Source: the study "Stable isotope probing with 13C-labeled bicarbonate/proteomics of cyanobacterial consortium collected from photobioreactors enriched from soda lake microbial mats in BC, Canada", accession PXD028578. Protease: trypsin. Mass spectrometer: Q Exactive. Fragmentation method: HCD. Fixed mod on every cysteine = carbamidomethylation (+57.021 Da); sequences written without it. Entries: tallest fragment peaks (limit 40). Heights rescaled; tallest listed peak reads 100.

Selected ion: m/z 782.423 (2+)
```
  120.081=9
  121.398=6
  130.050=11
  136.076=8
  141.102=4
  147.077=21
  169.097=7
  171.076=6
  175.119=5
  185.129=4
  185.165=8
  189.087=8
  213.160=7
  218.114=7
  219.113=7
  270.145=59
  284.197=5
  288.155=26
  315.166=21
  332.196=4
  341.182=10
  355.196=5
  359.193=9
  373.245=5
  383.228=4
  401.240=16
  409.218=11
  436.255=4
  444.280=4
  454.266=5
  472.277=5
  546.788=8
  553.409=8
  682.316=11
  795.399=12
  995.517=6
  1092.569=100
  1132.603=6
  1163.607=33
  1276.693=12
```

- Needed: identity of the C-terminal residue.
  The residue is arginine (R).

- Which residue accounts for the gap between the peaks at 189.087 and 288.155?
  The distance between the peaks is 99.068, which fits the residue mass of valine (V), 99.068.

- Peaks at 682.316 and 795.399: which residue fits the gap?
  A difference of 113.083 is observed; it matches leucine or isoleucine (L/I), residue mass 113.084.

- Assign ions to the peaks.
  175.119 -> y1, 409.218 -> y3, 682.316 -> y6, 795.399 -> y7, 995.517 -> y9, 1092.569 -> y10, 546.788 -> y10++, 1163.607 -> y11, 1276.693 -> y12, 189.087 -> b2, 288.155 -> b3, 401.240 -> b4, 472.277 -> b5, 171.076 -> b2-H2O, 270.145 -> b3-H2O, 383.228 -> b4-H2O, 454.266 -> b5-H2O, 373.245 -> a4, 444.280 -> a5, 141.102 -> AP-CO internal, 169.097 -> AP internal, 185.129 -> IA internal, 185.165 -> VI-CO internal, 213.160 -> VI internal, 284.197 -> VIA internal, 120.081 -> Imm-F

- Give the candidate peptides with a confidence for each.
  1. STVIAPSILSADFSR: 0.99

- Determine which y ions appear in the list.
  y1, y3, y6, y7, y9, y10, y11 and y12.